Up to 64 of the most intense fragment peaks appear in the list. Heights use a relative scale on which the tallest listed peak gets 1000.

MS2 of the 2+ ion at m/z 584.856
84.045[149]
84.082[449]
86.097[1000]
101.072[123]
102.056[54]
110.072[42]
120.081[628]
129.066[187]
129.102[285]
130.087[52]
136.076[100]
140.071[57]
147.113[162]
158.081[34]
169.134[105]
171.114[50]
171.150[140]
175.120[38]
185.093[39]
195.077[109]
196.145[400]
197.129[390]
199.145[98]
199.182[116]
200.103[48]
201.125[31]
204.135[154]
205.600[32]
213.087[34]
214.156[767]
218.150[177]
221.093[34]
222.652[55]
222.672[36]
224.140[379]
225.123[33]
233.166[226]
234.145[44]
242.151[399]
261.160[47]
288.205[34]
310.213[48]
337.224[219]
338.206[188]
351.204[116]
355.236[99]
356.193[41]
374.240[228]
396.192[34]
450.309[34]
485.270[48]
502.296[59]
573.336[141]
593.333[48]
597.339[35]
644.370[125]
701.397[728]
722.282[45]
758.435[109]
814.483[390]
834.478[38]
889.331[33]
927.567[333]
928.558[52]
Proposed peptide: QIILGAAQGVAK - 99%
Mods: none | Formula: C52H93N15O15 | Theoretical neutral mass: 1167.6976 Da | Intensity explained: 67% | Bonds covered: 9 of 11 | Protein: Ornithine carbamoyltransferase, mitochondrial (SMACR_02389, A0A8S8ZQK0) | Location: 241-252 | Observed mass: 1167.697 Da | Stretches of unproven order: Q1-I2, G9-V10
Fragment annotation:
84.045[149] [Q-NH3 immonium]
84.082[449] [K-NH3 immonium]
86.097[1000] [L/I immonium]
101.072[123] [a1]
102.056[54] [none]
110.072[42] [none]
120.081[628] [none]
129.066[187] [internal-GA]
129.102[285] [y1-H2O]
130.087[52] [y1-NH3]
136.076[100] [none]
140.071[57] [none]
147.113[162] [y1]
158.081[34] [none]
169.134[105] [none]
171.114[50] [internal-LG]
171.150[140] [none]
175.120[38] [none]
185.093[39] [none]
195.077[109] [none]
196.145[400] [none]
197.129[390] [none]
199.145[98] [none]
199.182[116] [none]
200.103[48] [internal-AQ]
201.125[31] [y2-NH3]
204.135[154] [none]
205.600[32] [none]
213.087[34] [none]
214.156[767] [a2]
218.150[177] [y2]
221.093[34] [none]
222.652[55] [none]
222.672[36] [none]
224.140[379] [b2-H2O]
225.123[33] [b2-NH3]
233.166[226] [none]
234.145[44] [none]
242.151[399] [b2]
261.160[47] [none]
288.205[34] [none]
310.213[48] [none]
337.224[219] [b3-H2O]
338.206[188] [b3-NH3]
351.204[116] [y8++]
355.236[99] [b3]
356.193[41] [internal-AQGV]
374.240[228] [y4]
396.192[34] [none]
450.309[34] [b4-H2O]
485.270[48] [y5-NH3]
502.296[59] [y5]
573.336[141] [y6]
593.333[48] [none]
597.339[35] [none]
644.370[125] [y7]
701.397[728] [y8]
722.282[45] [none]
758.435[109] [none]
814.483[390] [y9]
834.478[38] [b9-H2O]
889.331[33] [none]
927.567[333] [y10]
928.558[52] [none]

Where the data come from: Material from Sordaria macrospora was analysed. Digestion: trypsin. Instrument = Q Exactive HF; fragmentation = HCD.